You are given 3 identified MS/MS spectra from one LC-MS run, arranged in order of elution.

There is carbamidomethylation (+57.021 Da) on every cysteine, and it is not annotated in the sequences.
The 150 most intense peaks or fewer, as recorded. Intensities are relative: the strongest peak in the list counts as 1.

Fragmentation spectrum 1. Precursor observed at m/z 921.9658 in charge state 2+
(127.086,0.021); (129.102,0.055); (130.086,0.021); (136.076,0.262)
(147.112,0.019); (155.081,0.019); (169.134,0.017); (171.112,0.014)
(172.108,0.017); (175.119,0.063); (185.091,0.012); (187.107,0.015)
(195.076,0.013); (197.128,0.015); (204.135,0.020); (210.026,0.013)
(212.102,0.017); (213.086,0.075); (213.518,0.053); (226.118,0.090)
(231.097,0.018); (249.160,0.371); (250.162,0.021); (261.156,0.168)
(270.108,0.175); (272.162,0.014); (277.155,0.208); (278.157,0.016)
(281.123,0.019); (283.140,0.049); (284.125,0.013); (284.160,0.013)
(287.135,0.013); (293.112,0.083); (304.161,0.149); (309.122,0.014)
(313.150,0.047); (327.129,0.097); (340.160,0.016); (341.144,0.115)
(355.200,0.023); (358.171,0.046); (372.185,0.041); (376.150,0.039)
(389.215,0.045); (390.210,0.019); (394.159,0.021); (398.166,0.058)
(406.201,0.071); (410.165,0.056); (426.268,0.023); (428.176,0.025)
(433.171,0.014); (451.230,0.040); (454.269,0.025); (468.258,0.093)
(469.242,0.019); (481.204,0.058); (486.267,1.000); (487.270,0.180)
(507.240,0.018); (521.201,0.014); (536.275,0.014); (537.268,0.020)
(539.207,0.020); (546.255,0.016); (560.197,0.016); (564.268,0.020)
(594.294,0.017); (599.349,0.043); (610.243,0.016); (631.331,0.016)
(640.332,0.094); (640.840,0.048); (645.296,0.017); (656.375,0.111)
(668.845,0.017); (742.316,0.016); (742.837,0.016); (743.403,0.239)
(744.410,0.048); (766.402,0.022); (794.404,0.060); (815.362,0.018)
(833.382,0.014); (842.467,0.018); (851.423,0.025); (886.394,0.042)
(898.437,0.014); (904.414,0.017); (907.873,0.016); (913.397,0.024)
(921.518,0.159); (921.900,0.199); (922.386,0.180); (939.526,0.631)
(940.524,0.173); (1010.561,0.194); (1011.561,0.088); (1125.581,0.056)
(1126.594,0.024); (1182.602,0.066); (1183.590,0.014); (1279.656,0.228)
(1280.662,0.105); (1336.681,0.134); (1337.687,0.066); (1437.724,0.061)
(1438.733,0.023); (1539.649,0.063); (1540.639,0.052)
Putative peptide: LYETGPGDAPVSGLPQGGK
Certainty: firm
Protein's organism: Dreissena polymorpha | Residues the ladder does not order: L1-Y2
Peak assignments:
  147.112 y1
  204.135 y2
  261.156 y3
  389.215 y4
  486.267 y5
  599.349 y6
  656.375 y7
  743.403 y8
  842.467 y9
  939.526 y10
  1010.561 y11
  1125.581 y12
  1182.602 y13
  1279.656 y14
  640.332 y14++
  1336.681 y15
  668.845 y15++
  1437.724 y16
  277.155 b2
  406.201 b3
  507.240 b4
  564.268 b5
  833.382 b8
  904.414 b9
  129.102 y1-H2O
  130.086 y1-NH3
  187.107 y2-NH3
  372.185 y4-NH3
  469.242 y5-NH3
  631.331 y14-H2O++
  546.255 b5-H2O
  815.362 b8-H2O
  886.394 b9-H2O
  249.160 a2
  536.275 a5
  127.086 internal-GP-CO
  155.081 internal-GP
  169.134 internal-PV-CO
  171.112 internal-GL
  197.128 internal-PV
  212.102 internal-GPG
  213.086 internal-ET-H2O
  226.118 internal-PQ
  231.097 internal-ET
  270.108 internal-PGD
  283.140 internal-PQG
  284.125 internal-DAP
  284.160 internal-PVS
  293.112 internal-YE
  313.150 internal-TGPG
  327.129 internal-GPGD
  340.160 internal-PQGG
  341.144 internal-PGDA
  355.200 internal-APVS
  376.150 internal-YET-H2O
  394.159 internal-YET
  454.269 internal-PVSGL
  537.268 internal-PGDAPV
  136.076 immonium Y
  250.162 a2 M+1
  278.157 b2 M+1
  487.270 y5 M+1
  744.410 y8 M+1
  940.524 y10 M+1
  1011.561 y11 M+1
  1280.662 y14 M+1
  1337.687 y15 M+1
  1438.733 y16 M+1

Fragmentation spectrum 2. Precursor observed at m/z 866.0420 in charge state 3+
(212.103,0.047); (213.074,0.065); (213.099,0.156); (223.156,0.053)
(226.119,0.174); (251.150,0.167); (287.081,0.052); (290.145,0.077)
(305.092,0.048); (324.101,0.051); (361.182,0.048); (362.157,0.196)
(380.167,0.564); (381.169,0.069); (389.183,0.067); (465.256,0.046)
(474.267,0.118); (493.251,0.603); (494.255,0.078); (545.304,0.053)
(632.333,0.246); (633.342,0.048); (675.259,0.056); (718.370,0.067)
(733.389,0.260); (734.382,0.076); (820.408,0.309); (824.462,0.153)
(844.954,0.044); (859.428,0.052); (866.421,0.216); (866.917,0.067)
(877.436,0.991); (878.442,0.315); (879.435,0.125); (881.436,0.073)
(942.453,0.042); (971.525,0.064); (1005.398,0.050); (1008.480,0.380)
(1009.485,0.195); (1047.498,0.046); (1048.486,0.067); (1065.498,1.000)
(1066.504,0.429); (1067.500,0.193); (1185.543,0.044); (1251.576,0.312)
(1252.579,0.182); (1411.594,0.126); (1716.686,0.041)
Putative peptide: NQHIPQYCGSCWGMGSTSALADR
Certainty: firm
Protein's organism: Dreissena polymorpha | Residues the ladder does not order: N1-H3, P5-Q6, Y7-S10, D22-R23
Peak assignments:
  290.145 y2
  361.182 y3
  474.267 y4
  545.304 y5
  632.333 y6
  733.389 y7
  820.408 y8
  877.436 y9
  1008.480 y10
  1065.498 y11
  1251.576 y12
  1411.594 y13
  380.167 b3
  493.251 b4
  718.370 b6
  859.428 y9-H2O
  1047.498 y11-H2O
  362.157 b3-H2O
  465.256 a4
  223.156 internal-HI-CO
  226.119 internal-PQ
  251.150 internal-HI
  287.081 internal-CGS-H2O
  305.092 internal-CGS
  324.101 internal-YC
  389.183 internal-PQY
  381.169 b3 M+1
  494.255 b4 M+1
  633.342 y6 M+1
  878.442 y9 M+1
  1009.485 y10 M+1
  1066.504 y11 M+1
  1067.500 y11 M+2
  1252.579 y12 M+1

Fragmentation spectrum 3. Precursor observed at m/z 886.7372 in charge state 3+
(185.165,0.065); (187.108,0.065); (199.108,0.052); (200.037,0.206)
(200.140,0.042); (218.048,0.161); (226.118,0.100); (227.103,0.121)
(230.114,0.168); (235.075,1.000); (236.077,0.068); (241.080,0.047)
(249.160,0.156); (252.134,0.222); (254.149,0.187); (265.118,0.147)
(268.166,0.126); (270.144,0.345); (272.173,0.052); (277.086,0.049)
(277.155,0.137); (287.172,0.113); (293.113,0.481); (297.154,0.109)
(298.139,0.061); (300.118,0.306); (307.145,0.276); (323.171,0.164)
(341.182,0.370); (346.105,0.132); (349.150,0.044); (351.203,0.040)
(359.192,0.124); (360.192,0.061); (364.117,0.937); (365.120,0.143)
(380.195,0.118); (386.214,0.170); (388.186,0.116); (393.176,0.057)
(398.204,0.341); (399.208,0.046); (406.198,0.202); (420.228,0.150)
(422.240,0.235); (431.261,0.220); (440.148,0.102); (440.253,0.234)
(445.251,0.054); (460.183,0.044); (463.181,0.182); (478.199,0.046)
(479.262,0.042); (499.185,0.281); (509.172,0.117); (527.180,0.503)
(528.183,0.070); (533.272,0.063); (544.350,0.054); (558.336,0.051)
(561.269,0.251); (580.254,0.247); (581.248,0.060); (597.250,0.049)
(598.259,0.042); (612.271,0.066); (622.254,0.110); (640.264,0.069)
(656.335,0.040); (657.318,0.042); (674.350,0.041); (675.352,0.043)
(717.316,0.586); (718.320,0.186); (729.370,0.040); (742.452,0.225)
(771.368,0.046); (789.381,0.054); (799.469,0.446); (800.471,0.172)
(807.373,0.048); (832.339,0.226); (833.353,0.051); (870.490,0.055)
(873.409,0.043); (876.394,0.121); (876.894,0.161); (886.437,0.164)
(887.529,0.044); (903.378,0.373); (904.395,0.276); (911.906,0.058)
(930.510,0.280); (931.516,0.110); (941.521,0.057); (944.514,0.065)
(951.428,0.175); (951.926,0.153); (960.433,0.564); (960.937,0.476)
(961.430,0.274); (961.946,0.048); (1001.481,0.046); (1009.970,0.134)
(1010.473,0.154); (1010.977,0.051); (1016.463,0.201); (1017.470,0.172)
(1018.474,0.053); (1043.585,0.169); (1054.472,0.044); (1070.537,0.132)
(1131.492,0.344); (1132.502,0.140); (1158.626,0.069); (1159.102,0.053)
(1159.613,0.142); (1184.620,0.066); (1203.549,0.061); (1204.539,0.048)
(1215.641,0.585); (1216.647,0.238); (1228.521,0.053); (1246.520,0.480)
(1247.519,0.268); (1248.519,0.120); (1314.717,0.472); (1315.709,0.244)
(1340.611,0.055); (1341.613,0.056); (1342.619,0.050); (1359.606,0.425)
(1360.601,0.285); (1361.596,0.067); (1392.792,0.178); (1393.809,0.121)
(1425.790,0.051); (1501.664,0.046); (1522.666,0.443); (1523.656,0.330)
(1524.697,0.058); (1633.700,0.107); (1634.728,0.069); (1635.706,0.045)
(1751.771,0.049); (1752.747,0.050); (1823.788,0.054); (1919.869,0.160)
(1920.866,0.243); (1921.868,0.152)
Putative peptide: SM(+15.99)EYIVPATQYLDDLADHCLCK
Certainty: firm
Protein's organism: Dreissena polymorpha | Residues the ladder does not order: S1-M2, T9-Q10, C21-K22
Peak assignments:
  307.145 y2
  420.228 y3
  580.254 y4
  717.316 y5
  832.339 y6
  903.378 y7
  1016.463 y8
  1131.492 y9
  1246.520 y10
  1359.606 y11
  1522.666 y12
  1751.771 y14
  876.394 y14++
  911.906 y15++
  1919.869 y16
  960.433 y16++
  1009.970 y17++
  235.075 b2
  364.117 b3
  527.180 b4
  640.264 b5
  1633.700 y13-NH3
  951.428 y16-H2O++
  1203.549 y20-H2O++
  300.118 b3-CH4SO
  346.105 b3-H2O
  463.181 b4-CH4SO
  509.172 b4-H2O
  622.254 b5-H2O
  499.185 a4
  612.271 a5
  230.114 internal-TQ
  249.160 internal-YI-CO
  252.134 internal-PAT-H2O
  265.118 internal-EY-CO
  268.166 internal-VPA
  270.144 internal-PAT
  277.086 internal-M(+15.99)E
  277.155 internal-YI
  293.113 internal-EY
  388.186 internal-EYI-H2O
  393.176 internal-TQY
  398.204 internal-PATQ
  406.198 internal-EYI
  440.148 internal-M(+15.99)EY
  561.269 internal-PATQY
  674.350 internal-PATQYL
  236.077 b2 M+1
  365.120 b3 M+1
  399.208 internal-PATQ M+1
  528.183 b4 M+1
  718.320 y5 M+1
  876.894 y14++ M+1
  951.926 y16-H2O++ M+1
  960.937 y16++ M+1
  1010.473 y17++ M+1
  1010.977 y17++ M+2
  1017.470 y8 M+1
  1018.474 y8 M+2
  1132.502 y9 M+1
  1247.519 y10 M+1
  1248.519 y10 M+2
  1360.601 y11 M+1
  1361.596 y11 M+2
  1920.866 y16 M+1
  1921.868 y16 M+2

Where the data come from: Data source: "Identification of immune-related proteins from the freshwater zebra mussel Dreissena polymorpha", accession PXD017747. Organism(s): Dreissena polymorpha. Protein digestion was performed with trypsin. MS/MS acquired on Q Exactive HF.